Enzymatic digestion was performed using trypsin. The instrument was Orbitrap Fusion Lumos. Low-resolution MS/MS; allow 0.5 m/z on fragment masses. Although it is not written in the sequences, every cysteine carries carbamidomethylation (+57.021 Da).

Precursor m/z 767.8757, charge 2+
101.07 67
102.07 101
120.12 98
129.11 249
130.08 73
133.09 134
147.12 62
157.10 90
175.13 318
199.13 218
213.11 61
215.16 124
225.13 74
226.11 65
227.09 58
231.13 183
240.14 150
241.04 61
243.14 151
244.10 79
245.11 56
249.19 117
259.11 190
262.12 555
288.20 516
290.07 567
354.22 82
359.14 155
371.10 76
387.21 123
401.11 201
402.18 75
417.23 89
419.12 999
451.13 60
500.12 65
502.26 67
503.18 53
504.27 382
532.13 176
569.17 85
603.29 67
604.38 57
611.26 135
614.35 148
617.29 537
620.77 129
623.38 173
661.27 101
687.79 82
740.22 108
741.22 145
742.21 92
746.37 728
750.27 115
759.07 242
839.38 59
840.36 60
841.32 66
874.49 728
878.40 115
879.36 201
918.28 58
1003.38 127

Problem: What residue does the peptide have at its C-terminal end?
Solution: R, that is, arginine.

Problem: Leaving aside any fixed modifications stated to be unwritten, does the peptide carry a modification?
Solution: Negative.

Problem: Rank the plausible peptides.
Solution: CEELEKEISELR
Est. probability: 0.99

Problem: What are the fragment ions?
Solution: 133.09 (a1), 157.10 (y1-H2O), 175.13 (y1), 262.12 (a2), 288.20 (y2), 290.07 (b2), 401.11 (b3-H2O), 402.18 (b3-H2O iso1), 417.23 (y3), 419.12 (b3), 502.26 (y8++), 504.27 (y4), 532.13 (b4), 617.29 (y5), 623.38 (y10++), 661.27 (b5), 687.79 (y11++), 746.37 (y6), 759.07 (prec-H2O++), 874.49 (y7), 918.28 (b7)

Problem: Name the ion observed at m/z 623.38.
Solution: Peak at m/z 623.38, assigned y10++: the last 10 residues (ELEKEISELR), charge 2+.

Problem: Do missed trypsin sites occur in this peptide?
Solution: missed=1; after K6.

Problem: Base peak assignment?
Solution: m/z 419.12 is b3: the first 3 residues (CEE), charge 1+.

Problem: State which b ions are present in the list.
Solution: b2, b3, b4, b5 and b7.